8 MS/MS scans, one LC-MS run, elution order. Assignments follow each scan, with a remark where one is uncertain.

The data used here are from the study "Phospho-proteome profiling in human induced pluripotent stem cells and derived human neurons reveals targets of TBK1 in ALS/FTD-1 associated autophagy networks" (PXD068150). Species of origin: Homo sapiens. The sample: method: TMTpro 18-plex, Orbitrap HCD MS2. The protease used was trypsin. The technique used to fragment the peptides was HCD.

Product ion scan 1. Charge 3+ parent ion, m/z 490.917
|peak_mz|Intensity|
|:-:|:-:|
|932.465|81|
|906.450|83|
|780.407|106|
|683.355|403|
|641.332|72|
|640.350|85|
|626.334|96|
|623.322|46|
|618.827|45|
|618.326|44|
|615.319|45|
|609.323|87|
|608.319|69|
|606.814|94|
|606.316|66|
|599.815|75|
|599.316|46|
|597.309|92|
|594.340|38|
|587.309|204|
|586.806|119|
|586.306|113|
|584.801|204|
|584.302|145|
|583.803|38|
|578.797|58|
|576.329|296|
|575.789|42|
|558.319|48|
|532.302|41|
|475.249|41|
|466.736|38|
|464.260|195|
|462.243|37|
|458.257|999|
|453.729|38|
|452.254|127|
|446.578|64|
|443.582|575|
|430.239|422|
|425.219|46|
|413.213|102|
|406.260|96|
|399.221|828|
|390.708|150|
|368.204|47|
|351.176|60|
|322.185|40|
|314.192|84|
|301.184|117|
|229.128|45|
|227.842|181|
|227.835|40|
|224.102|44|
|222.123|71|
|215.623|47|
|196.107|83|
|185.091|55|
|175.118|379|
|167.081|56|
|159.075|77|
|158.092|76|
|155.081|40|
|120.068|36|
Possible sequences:
- [+304.2071]-TTS[+79.9663]PGGRPSAR (moderate, 80%)
- [+304.2071]-TT[+79.9663]SPGGRPSAR (very low, 15%)
Too few site-determining ions to place the modification firmly.
Identified fragments under the best match: 175.118 = y1 +R, 430.239 = y4 +PSA, 215.623 = y4++, 322.185 = y6++ +GR, 399.221 = y8++ +PG, 406.260 = b1 +[+304.2071]-T, 158.092 = y1-NH3, 229.128 = y2-NH3, 413.213 = y4-NH3, 626.334 = y6-NH3, 683.355 = y7-NH3, 780.407 = y8-NH3, 390.708 = y8-NH3++, 576.329 = b3-H3PO4, 458.257 = precursor-H3PO4+++, 155.081 = internal PG, 159.075 = internal SA, 167.081 = internal PS-H2O, 185.091 = internal PS, 368.204 = internal PGGR

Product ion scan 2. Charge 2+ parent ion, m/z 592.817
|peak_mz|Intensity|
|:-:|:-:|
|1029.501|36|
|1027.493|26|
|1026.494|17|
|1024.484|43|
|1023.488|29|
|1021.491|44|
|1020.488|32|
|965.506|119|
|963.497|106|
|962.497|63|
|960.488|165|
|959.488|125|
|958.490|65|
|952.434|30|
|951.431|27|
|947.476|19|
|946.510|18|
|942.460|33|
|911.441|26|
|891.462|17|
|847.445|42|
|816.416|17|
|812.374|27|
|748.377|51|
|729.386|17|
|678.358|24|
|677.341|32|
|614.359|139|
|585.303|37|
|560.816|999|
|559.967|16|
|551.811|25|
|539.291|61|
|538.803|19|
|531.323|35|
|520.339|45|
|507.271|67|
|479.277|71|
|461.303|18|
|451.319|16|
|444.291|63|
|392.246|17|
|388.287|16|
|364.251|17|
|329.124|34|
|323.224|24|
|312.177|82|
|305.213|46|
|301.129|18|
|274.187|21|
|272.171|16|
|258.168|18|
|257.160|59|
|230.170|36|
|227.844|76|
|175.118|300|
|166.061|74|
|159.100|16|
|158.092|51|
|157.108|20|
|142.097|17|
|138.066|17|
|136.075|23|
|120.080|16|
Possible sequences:
- [+304.2071]-SDM[+15.9949]SAVVR (very high, 99%)
Identified fragments: 175.118 = y1 +R, 274.187 = y2 +V, 444.291 = y4 +AV, 531.323 = y5 +S, 678.358 = y6 +M[+15.9949], 392.246 = b1 +[+304.2071]-S, 507.271 = b2 +D, 812.374 = b5 +M[+15.9949]SA, 911.441 = b6 +V, 157.108 = y1-H2O, 158.092 = y1-NH3, 257.160 = y2-NH3, 614.359 = y6-CH4SO, 729.386 = y7-CH4SO, 677.341 = b4-CH4SO, 748.377 = b5-CH4SO, 847.445 = b6-CH4SO, 946.510 = b7-CH4SO, 364.251 = a1, 479.277 = a2, 560.816 = precursor-CH4SO++, 305.213 = whole tag

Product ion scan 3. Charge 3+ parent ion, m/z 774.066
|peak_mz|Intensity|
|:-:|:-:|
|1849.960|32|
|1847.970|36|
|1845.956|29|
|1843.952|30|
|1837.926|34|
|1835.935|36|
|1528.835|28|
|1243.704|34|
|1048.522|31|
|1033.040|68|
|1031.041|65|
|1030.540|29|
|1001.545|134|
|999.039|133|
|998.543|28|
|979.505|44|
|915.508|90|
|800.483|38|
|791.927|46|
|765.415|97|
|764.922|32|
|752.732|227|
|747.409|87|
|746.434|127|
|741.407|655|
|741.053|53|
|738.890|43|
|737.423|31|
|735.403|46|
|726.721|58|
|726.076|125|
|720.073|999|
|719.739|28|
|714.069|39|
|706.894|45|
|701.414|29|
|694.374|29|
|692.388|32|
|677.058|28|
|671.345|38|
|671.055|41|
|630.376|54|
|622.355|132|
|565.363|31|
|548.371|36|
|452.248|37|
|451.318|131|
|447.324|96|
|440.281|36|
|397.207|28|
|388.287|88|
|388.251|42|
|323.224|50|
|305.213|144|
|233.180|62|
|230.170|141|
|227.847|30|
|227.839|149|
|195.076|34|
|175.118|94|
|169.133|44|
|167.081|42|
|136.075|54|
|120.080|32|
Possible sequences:
- [+304.2071]-M[+15.9949]IEAVDNNLRPK[+304.2071]S[+79.9663]E (high, 90%)
Identified fragments: 671.345 = y8++, 452.248 = b1 +[+304.2071]-M[+15.9949], 694.374 = b3 +IE, 765.415 = b4 +A, 979.505 = b6 +VD, 738.890 = b10++, 746.434 = y4-H3PO4, 1243.704 = y8-H3PO4, 622.355 = y8-H3PO4++, 1528.835 = y11-H3PO4, 764.922 = y11-H3PO4++, 630.376 = b3-CH4SO, 701.414 = b4-CH4SO, 800.483 = b5-CH4SO, 915.508 = b6-CH4SO, 741.407 = precursor-H3PO4+++, 752.732 = precursor-CH4SO+++, 305.213 = whole tag

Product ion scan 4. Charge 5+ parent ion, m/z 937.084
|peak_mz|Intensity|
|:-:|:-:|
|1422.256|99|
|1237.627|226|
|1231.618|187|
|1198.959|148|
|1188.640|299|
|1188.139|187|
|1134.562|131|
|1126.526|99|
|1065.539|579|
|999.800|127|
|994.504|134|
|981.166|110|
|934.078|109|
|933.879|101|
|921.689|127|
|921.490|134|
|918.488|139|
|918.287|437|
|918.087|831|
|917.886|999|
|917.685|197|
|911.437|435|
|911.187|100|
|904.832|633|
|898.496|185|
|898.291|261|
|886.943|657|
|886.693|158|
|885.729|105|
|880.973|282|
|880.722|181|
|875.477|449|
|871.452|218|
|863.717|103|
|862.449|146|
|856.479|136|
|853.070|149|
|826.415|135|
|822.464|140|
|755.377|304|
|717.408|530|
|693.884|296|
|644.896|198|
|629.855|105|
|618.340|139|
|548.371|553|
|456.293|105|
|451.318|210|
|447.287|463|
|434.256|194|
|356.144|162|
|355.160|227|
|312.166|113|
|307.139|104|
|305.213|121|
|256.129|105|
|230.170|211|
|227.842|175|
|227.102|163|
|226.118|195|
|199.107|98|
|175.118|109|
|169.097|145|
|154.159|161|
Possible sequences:
- [+304.2071]-SK[+304.2071]S[+79.9663]PGLGAPEEPQEIPLK[+304.2071]TERPDS[+79.9663]PAAAPGSGGAPGR (moderate, 65%)
- [+304.2071]-S[+79.9663]K[+304.2071]SPGLGAPEEPQEIPLK[+304.2071]TERPDS[+79.9663]PAAAPGSGGAPGR (very low, 25%)
Too few site-determining ions to place the modification firmly.
Identified fragments under the best match: 175.118 = y1 +R, 755.377 = y9, 826.415 = y10 +A, 1065.539 = y13 +PAA, 629.855 = b6++, 693.884 = b8++ +GA, 871.452 = b11++ +PEE, 312.166 = y3-NH3, 1134.562 = y14-H3PO4, 1188.139 = y22-H3PO4++, 447.287 = b3-H3PO4++, 644.896 = b8-H3PO4++, 822.464 = b11-H3PO4++, 862.449 = b11-H2O++, 226.118 = internal GAP, 355.160 = internal EPQ, 356.144 = internal PEE, 305.213 = whole tag, 1188.640 = y22-H3PO4++ 13C

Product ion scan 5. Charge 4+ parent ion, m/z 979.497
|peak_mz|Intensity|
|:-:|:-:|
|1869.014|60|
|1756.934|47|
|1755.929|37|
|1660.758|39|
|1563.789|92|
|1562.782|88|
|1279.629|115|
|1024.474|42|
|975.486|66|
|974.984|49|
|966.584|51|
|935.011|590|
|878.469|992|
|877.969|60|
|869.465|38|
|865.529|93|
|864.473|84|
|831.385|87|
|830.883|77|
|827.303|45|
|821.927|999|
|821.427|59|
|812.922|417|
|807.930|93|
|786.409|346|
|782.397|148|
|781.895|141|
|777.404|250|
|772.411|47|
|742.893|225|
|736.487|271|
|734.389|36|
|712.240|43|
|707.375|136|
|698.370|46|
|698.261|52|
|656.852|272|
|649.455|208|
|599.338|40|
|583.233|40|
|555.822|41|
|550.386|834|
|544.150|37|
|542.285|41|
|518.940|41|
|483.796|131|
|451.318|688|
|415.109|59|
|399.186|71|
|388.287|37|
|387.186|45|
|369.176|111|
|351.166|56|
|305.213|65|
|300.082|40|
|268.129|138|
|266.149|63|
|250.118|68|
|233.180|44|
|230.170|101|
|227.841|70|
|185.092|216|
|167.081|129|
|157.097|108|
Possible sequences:
- [+304.2071]-NK[+304.2071]DSGSDTASAIIPSTTPSVDS[+79.9663]DDESVVK[+304.2071] (moderate, 75%)
- [+304.2071]-NK[+304.2071]DSGSDTASAIIPSTTPS[+79.9663]VDSDDESVVK[+304.2071] (very low, 20%)
Too few site-determining ions to place the modification firmly.
Identified fragments under the best match: 451.318 = y1 +K[+304.2071], 550.386 = y2 +V, 649.455 = y3 +V, 736.487 = y4 +S, 865.529 = y5 +E, 1660.758 = y12, 830.883 = y12++, 966.584 = b3 +[+304.2071]-NK[+304.2071]D, 483.796 = b3++, 555.822 = b5++ +SG, 599.338 = b6++ +S, 656.852 = b7++ +D, 707.375 = b8++ +T, 742.893 = b9++ +A, 786.409 = b10++ +S, 821.927 = b11++ +A, 1755.929 = b12 +I, 878.469 = b12++, 1869.014 = b13 +I, 935.011 = b13++, 1279.629 = y9-H3PO4, 1562.782 = y12-H3PO4, 781.895 = y12-H3PO4++, 698.370 = b8-H2O++, 777.404 = b10-H2O++, 812.922 = b11-H2O++, 869.465 = b12-H2O++, 974.984 = precursor-H2O++++, 157.097 = internal PS-CO, 167.081 = internal PS-H2O, 185.092 = internal PS, 387.186 = internal PSTT, 399.186 = internal PSVD, 305.213 = whole tag, 782.397 = y12-H3PO4++ 13C, 831.385 = y12++ 13C, 1563.789 = y12-H3PO4 13C, 1756.934 = b12 13C

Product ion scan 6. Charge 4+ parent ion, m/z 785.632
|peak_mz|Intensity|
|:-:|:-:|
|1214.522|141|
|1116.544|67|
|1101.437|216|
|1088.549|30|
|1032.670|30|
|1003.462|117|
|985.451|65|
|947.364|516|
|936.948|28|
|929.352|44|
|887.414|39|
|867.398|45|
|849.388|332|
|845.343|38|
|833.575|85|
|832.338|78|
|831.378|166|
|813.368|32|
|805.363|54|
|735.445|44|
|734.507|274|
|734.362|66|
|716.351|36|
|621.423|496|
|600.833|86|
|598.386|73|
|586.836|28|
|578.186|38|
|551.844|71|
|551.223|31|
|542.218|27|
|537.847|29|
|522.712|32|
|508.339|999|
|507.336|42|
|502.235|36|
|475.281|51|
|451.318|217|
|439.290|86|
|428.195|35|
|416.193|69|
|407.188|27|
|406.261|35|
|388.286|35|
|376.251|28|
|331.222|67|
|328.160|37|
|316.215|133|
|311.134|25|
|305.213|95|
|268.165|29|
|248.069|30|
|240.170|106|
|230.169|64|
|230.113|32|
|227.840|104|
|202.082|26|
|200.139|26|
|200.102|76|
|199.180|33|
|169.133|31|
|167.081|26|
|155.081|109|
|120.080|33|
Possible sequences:
- [+304.2071]-TS[+79.9663]GSDDPGIC[+57.0215]SNTDSTQAQVLLGK[+304.2071] (low, 60%)
- [+304.2071]-TSGS[+79.9663]DDPGIC[+57.0215]SNTDSTQAQVLLGK[+304.2071] (very low, 35%)
Too few site-determining ions to place the modification firmly.
Identified fragments under the best match: 451.318 = y1 +K[+304.2071], 508.339 = y2 +G, 621.423 = y3 +L, 734.507 = y4 +L, 833.575 = y5 +V, 1032.670 = y7 +AQ, 406.261 = b1 +[+304.2071]-T, 832.338 = b5, 947.364 = b6 +D, 1101.437 = b8 +PG, 1214.522 = b9 +I, 475.281 = b2-H3PO4, 734.362 = b5-H3PO4, 849.388 = b6-H3PO4, 929.352 = b6-H2O, 1003.462 = b8-H3PO4, 1116.544 = b9-H3PO4, 155.081 = internal PG, 200.102 = internal QA, 202.082 = internal SN, 230.113 = internal TQ, 248.069 = internal C[+57.0215]S, 268.165 = internal PGI, 328.160 = internal QAQ, 428.195 = internal PGIC[+57.0215], 305.213 = whole tag

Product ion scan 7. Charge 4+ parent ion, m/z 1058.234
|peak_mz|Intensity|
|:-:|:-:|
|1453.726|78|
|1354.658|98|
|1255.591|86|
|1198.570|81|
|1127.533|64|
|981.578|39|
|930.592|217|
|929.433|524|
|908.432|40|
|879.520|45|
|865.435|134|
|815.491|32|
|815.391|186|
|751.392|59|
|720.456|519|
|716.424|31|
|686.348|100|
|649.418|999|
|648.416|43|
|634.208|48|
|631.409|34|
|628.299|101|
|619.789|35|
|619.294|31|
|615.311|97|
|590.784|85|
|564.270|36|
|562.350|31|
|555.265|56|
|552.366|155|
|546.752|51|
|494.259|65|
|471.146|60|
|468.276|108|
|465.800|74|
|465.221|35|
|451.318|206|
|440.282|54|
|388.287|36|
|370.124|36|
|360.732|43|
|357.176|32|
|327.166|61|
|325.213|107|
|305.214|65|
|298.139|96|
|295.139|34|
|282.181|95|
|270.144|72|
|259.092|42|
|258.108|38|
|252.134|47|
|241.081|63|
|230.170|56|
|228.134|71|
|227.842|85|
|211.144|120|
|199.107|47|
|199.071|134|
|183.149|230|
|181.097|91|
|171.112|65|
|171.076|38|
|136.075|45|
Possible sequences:
- [+304.2071]-YM[+15.9949]AENPTAGVVQEEEEDNLEYDS[+79.9663]DGNPIAPTK[+304.2071] (moderate, 70%)
- [+304.2071]-YM[+15.9949]AENPTAGVVQEEEEDNLEY[+79.9663]DSDGNPIAPTK[+304.2071] (very low, 15%)
Too few site-determining ions to place the modification firmly.
Identified fragments under the best match: 451.318 = y1 +K[+304.2071], 552.366 = y2 +T, 649.418 = y3 +P, 325.213 = y3++, 720.456 = y4 +A, 360.732 = y4++, 930.592 = y6 +PI, 465.800 = y6++, 468.276 = b1 +[+304.2071]-Y, 615.311 = b2 +M[+15.9949], 686.348 = b3 +A, 815.391 = b4 +E, 929.433 = b5 +N, 1127.533 = b7 +PT, 1198.570 = b8 +A, 1255.591 = b9 +G, 1354.658 = b10 +V, 1453.726 = b11 +V, 631.409 = y3-H2O, 751.392 = b4-CH4SO, 865.435 = b5-CH4SO, 440.282 = a1, 171.112 = internal PT-CO, 181.097 = internal PT-H2O, 183.149 = internal PI-CO, 199.107 = internal PT, 211.144 = internal PI, 228.134 = internal VQ, 241.081 = internal EE-H2O, 252.134 = internal PTA-H2O, 258.108 = internal QE, 259.092 = internal EE, 270.144 = internal PTA, 282.181 = internal PIA, 327.166 = internal PTAG, 357.176 = internal VQE, 136.075 = imm. Y, 305.214 = whole tag

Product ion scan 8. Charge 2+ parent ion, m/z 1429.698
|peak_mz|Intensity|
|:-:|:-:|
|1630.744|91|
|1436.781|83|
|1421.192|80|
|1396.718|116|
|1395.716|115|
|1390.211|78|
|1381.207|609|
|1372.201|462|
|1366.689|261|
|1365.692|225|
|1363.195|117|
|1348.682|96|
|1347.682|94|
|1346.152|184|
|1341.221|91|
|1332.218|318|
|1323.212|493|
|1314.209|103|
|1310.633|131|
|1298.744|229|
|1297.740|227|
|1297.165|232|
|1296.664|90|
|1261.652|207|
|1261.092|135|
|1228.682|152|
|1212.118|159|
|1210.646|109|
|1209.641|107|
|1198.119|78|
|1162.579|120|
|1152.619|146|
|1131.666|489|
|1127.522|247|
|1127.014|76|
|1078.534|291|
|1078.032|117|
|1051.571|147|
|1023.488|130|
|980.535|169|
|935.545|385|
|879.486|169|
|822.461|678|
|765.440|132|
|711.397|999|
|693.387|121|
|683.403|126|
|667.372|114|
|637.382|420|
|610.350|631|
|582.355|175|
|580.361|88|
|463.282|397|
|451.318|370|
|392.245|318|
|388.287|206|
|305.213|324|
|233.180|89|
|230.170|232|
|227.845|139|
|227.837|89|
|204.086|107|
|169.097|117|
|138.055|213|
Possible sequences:
- [+304.2071]-SAFTPATATGSS[+79.9663]PS[+79.9663]PVLGQGEK[+304.2071] (very high, 98%)
Identified fragments: 451.318 = y1 +K[+304.2071], 580.361 = y2 +E, 637.382 = y3 +G, 765.440 = y4 +Q, 822.461 = y5 +G, 935.545 = y6 +L, 1131.666 = y8 +PV, 1395.716 = y10 +PS[+79.9663], 392.245 = b1 +[+304.2071]-S, 463.282 = b2 +A, 610.350 = b3 +F, 711.397 = b4 +T, 879.486 = b6 +PA, 980.535 = b7 +T, 1051.571 = b8 +A, 1152.619 = b9 +T, 1209.641 = b10 +G, 1296.664 = b11 +S, 1297.740 = y10-H3PO4, 693.387 = b4-H2O, 1365.692 = b12-H3PO4, 582.355 = a3, 683.403 = a4, 1421.192 = precursor-NH3++, 169.097 = internal PA, 305.213 = whole tag, 1210.646 = b10 13C, 1298.744 = y10-H3PO4 13C, 1366.689 = b12-H3PO4 13C, 1396.718 = y10 13C